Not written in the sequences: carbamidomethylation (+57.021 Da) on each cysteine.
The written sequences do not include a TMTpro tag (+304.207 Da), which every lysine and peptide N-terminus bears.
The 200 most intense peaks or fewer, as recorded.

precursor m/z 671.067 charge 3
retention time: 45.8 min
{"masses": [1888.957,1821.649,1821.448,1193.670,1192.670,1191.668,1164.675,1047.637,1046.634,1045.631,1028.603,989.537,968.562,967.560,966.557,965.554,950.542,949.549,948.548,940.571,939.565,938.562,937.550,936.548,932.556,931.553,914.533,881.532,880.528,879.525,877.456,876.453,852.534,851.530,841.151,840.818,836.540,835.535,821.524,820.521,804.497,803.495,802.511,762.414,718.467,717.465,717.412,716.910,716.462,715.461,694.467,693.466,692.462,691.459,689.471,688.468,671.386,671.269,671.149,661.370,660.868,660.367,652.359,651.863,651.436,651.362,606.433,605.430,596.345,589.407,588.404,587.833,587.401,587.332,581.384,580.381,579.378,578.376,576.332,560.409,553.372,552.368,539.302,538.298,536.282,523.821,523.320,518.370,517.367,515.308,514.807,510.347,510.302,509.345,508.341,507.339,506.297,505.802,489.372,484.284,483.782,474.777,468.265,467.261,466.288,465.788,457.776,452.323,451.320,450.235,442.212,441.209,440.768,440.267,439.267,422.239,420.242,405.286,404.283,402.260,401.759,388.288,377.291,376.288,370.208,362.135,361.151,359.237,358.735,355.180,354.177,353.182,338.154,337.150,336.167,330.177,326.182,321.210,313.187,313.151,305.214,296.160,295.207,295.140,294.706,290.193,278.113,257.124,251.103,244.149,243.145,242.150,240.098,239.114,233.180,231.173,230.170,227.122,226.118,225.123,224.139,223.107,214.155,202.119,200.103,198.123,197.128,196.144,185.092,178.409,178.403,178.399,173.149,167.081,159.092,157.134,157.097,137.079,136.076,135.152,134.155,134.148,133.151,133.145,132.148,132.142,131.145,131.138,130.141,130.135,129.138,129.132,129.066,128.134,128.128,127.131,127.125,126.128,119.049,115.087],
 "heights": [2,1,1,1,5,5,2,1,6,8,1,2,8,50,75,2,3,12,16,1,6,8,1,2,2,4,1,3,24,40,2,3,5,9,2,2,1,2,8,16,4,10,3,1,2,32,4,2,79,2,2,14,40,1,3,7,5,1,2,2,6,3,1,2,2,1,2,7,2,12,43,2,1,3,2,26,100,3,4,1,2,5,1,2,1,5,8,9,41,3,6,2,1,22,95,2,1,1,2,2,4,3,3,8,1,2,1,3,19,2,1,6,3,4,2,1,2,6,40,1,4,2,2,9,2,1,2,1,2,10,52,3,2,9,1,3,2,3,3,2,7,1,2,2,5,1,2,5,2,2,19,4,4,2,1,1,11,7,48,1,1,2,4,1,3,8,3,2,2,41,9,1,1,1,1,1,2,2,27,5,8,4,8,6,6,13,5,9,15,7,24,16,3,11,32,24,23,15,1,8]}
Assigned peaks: 451.320 y1 +K | 508.341 y2 +G | 579.378 y3 +A | 290.193 y3++ | 692.462 y4 +L | 820.521 y5 +Q | 1045.631 y7 +PQ | 523.320 y7++ | 404.283 b1 +V | 517.367 b2 +L | 588.404 b3 +A | 716.462 b4 +Q | 879.525 b5 +Y | 966.557 b6 +S | 1191.668 b8 +PQ | 803.495 y5-NH3 | 931.553 y6-NH3 | 1028.603 y7-NH3 | 514.807 y7-NH3++ | 948.548 b6-H2O | 376.288 a1 | 489.372 a2 | 560.409 a3 | 688.468 a4 | 851.530 a5 | 938.562 a6 | 129.066 internal AG | 157.097 internal SP-CO | 167.081 internal SP-H2O | 185.092 internal SP | 198.123 internal PQ-CO | 200.103 internal AQ | 214.155 internal QL-CO | 223.107 internal YS-CO | 226.118 internal PQ | 242.150 internal QL | 251.103 internal YS | 257.124 internal QQ | 295.140 internal SPQ-H2O | 313.151 internal SPQ | 313.187 internal LAQ | 354.177 internal PQQ | 370.208 internal QQL | 441.209 internal SPQQ | 467.261 internal PQQL | 538.298 internal PQQLA | 136.076 Imm-Y | 305.214 whole tag | 126.128 reporter | 127.125 reporter | 127.131 reporter | 128.128 reporter | 128.134 reporter | 129.132 reporter | 129.138 reporter | 130.135 reporter | 130.141 reporter | 131.138 reporter | 131.145 reporter | 132.142 reporter | 132.148 reporter | 133.145 reporter | 133.151 reporter | 134.148 reporter | 134.155 reporter | 135.152 reporter | 137.079 Imm-Y isotope | 227.122 internal PQ isotope | 355.180 internal PQQ isotope | 377.291 a1 isotope | 405.286 b1 isotope | 442.212 internal SPQQ isotope | 452.323 y1 isotope | 468.265 internal PQQL isotope | 509.345 y2 isotope | 510.347 y2 2nd isotope | 515.308 y7-NH3++ isotope | 518.370 b2 isotope | 523.821 y7++ isotope | 539.302 internal PQQLA isotope | 580.381 y3 isotope | 581.384 y3 2nd isotope | 589.407 b3 isotope | 689.471 a4 isotope | 693.466 y4 isotope | 694.467 y4 2nd isotope | 717.465 b4 isotope | 718.467 b4 2nd isotope | 804.497 y5-NH3 isotope | 821.524 y5 isotope | 852.534 a5 isotope | 880.528 b5 isotope | 881.532 b5 2nd isotope | 932.556 y6-NH3 isotope | 939.565 a6 isotope | 940.571 a6 2nd isotope | 949.549 b6-H2O isotope | 967.560 b6 isotope | 968.562 b6 2nd isotope | 1046.634 y7 isotope | 1047.637 y7 2nd isotope | 1192.670 b8 isotope | 1193.670 b8 2nd isotope
Leading candidate: VLAQYSPQQLAGK
Match confidence: very strong
Modified residues: only the fixed ones | Elemental formula: C79[13C]14H153N19[15N]4O25 | Intensity explained: 83% | Protein match: Hydroxymethylglutaryl-CoA synthase, cytoplasmic (HMGCS1, Q01581) | Residues: 356-368 | Species: Homo sapiens | Precursor neutral mass: 2010.179 Da | Specificity: one end was not made by the enzyme | Order not fixed by the main ion series: P7-Q8

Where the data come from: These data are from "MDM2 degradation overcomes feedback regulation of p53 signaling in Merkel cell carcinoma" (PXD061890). This sample is of Homo sapiens origin. The digesting enzyme was trypsin. Recorded with HCD fragmentation (instrument: Orbitrap Fusion Lumos).